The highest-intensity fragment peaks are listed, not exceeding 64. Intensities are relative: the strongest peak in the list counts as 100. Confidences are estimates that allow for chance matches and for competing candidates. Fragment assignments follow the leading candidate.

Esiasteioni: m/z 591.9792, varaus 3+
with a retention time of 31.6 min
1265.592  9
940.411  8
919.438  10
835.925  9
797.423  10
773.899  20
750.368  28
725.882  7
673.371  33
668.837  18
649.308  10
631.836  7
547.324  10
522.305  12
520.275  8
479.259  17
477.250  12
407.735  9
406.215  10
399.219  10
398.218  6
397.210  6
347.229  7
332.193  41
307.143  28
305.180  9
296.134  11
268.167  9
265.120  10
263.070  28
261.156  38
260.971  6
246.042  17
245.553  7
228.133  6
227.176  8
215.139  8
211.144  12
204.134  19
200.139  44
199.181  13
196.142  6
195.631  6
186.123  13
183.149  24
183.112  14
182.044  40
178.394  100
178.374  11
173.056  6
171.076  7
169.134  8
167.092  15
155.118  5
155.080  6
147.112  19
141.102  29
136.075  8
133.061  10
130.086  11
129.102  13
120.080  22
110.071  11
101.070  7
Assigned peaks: 101.070 is imm. Q | 110.071 is imm. H | 120.080 is imm. F | 129.102 is y1-18 | 130.086 is y1-17 | 147.112 is y1 | 186.123 is y2-18 | 204.134 is y2 | 211.144 is b2-17 | 268.167 is b4(2+) | 305.180 is y3 | 399.219 is b6(2+) | 520.275 is y5 | 649.308 is y6 | 750.368 is y7 | 797.423 is b6
Sequence: KVLH[+57.0215]FDQVTENTTGK
Estimated confidence: 0.50
Other contenders: [+57.0215]-KVLHFDQVTENTTGK 0.20; K[+57.0215]VLHFDQVTENTTGK 0.05; another sequence or form 0.25
Neutral mass: 1772.916 Da

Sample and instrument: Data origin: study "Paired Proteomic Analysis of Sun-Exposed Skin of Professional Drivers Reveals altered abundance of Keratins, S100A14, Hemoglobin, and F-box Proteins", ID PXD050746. Origin (species): Homo sapiens. Recorded for this sample: material: facial skin (microdermabrasion sample). Digestion: trypsin. Which instrument and fragmentation? Orbitrap Fusion Lumos and HCD.